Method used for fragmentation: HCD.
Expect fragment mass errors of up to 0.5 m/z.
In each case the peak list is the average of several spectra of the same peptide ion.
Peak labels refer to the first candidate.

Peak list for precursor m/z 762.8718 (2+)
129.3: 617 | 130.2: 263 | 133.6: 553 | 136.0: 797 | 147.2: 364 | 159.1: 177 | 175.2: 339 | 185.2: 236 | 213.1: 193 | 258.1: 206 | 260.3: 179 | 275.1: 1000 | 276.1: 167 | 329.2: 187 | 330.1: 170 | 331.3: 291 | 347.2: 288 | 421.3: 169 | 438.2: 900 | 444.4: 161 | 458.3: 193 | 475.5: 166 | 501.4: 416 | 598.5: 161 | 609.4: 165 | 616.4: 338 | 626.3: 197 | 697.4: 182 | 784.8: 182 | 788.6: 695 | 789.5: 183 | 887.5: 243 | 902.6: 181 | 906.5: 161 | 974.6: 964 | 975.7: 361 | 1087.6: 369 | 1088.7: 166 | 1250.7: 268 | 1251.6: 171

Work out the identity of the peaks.
y1 +K: 147.2
y2 +I: 260.3
y3 +A: 331.3
y5 +GI: 501.4
y6 +D: 616.4
y8 +GD: 788.6
y9 +V: 887.5
y10 +S: 974.6
y11 +I: 1087.6
y12 +Y: 1250.7
b2 +NC[+57.0215]: 275.1
b3 +Y: 438.2
y6-H2O: 598.5
b2-NH3: 258.1
b3-NH3: 421.3
y4 or y9 2+: 444.4
immonium Y: 136.0
y8 isotope: 789.5
y10 isotope: 975.7
y11 isotope: 1088.7
y12 isotope: 1251.6

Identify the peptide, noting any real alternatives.
  NC[+57.0215]YISVGDDGIAIK - 0.99

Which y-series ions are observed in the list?
y1, y2, y3, y5, y6, y8, y9, y10, y11 and y12.

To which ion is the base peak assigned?
Peak m/z 275.1 -> b2: the first 2 residues (NC), charge 1+.

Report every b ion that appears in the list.
b2 and b3.

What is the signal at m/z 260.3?
Ion: y2. m/z: 260.3. Corresponds to the last 2 residues (IK), charge 1+.